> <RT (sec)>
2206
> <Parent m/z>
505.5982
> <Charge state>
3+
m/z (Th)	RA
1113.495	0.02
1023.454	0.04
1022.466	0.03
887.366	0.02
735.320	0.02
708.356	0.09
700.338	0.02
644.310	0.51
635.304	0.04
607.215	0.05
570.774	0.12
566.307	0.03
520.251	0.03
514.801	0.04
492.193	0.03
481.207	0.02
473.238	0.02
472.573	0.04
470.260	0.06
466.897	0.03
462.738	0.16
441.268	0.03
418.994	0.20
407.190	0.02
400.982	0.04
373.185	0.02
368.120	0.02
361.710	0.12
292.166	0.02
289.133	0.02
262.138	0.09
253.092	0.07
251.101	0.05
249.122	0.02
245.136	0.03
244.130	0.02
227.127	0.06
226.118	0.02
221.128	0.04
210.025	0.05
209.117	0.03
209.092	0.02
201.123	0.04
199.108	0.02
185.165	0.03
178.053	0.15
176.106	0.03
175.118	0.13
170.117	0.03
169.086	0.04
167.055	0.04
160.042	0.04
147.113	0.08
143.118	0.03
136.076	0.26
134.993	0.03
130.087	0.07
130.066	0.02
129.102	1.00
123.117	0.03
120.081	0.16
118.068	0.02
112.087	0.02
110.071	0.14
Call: VKFTDSDRFIMR, 99%
Molecular formula: C67H107N19O19S
Theoretical neutral mass: 1513.7711 Da
Error: +1.1 ppm
Matched intensity: 31%
Cleavages seen: 8 of 11
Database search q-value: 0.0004
Observed mass: 1513.773 Da
Residues whose order the peaks leave open: S6-D7, F9-M11
What each peak is: 112.087 immonium R-NH3; 120.081 immonium F; 175.118 y1; 289.133 y2-NH3; 361.710 y5^2; 462.738 y7^2; 472.573 y11^3; 520.251 y8^2; 566.307 y4; 570.774 y9^2; 635.304 y10-H2O^2; 644.310 y10^2; 708.356 y11^2; 1022.466 y8-NH3

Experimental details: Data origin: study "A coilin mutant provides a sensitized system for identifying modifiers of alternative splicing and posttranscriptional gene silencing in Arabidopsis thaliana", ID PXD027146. The sample was taken from Arabidopsis thaliana. Sample details: strain: Col-0; material: seedlings; time: 2 weeks old. Protein digestion was performed with trypsin. Instrument = Q Exactive; fragmentation = HCD.